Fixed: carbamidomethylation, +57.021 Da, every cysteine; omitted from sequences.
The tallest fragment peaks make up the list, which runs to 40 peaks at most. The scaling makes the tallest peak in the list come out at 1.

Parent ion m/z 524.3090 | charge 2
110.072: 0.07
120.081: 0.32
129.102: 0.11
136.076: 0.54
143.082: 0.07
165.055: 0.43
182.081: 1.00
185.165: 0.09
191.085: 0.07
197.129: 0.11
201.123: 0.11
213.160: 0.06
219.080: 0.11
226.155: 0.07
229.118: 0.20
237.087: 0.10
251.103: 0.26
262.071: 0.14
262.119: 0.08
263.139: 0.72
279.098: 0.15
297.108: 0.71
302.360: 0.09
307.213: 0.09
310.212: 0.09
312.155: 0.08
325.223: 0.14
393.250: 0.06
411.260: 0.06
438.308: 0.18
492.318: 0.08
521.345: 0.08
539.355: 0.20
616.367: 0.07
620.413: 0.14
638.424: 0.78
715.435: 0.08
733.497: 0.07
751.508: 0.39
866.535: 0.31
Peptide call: KPVLTVIDY
How sure: firm
Calculated mass: 1046.6012 Da; Precursor error: +2.1 ppm; Matched intensity: 66%; Cleavages seen: 7 of 8; Neutral mass: 1046.603 Da; Cleavage: one end was not made by the enzyme; Residues whose order the peaks leave open: K1-P2
Peak assignments:
110.072: 0.07 "unassigned"
120.081: 0.32 "unassigned"
129.102: 0.11 "unassigned"
136.076: 0.54 "Imm-Y"
143.082: 0.07 "unassigned"
165.055: 0.43 "unassigned"
182.081: 1.00 "y1"
185.165: 0.09 "int(VL-CO)"
191.085: 0.07 "unassigned"
197.129: 0.11 "int(PV)"
201.123: 0.11 "int(TV)"
213.160: 0.06 "int(VL)"
219.080: 0.11 "unassigned"
226.155: 0.07 "b2"
229.118: 0.20 "int(ID)"
237.087: 0.10 "unassigned"
251.103: 0.26 "unassigned"
262.071: 0.14 "unassigned"
262.119: 0.08 "unassigned"
263.139: 0.72 "unassigned"
279.098: 0.15 "y2-H2O"
297.108: 0.71 "y2"
302.360: 0.09 "unassigned"
307.213: 0.09 "b3-H2O"
310.212: 0.09 "int(PVL)"
312.155: 0.08 "unassigned"
325.223: 0.14 "b3"
393.250: 0.06 "unassigned"
411.260: 0.06 "int(PVLT)"
438.308: 0.18 "b4"
492.318: 0.08 "unassigned"
521.345: 0.08 "b5-H2O"
539.355: 0.20 "b5"
616.367: 0.07 "unassigned"
620.413: 0.14 "b6-H2O"
638.424: 0.78 "b6"
715.435: 0.08 "unassigned"
733.497: 0.07 "b7-H2O"
751.508: 0.39 "b7"
866.535: 0.31 "b8"

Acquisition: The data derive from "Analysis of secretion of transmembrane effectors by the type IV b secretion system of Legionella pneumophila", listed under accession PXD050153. Organism of origin: Legionella pneumophila. The protease used was trypsin. Measured on Q Exactive (HCD).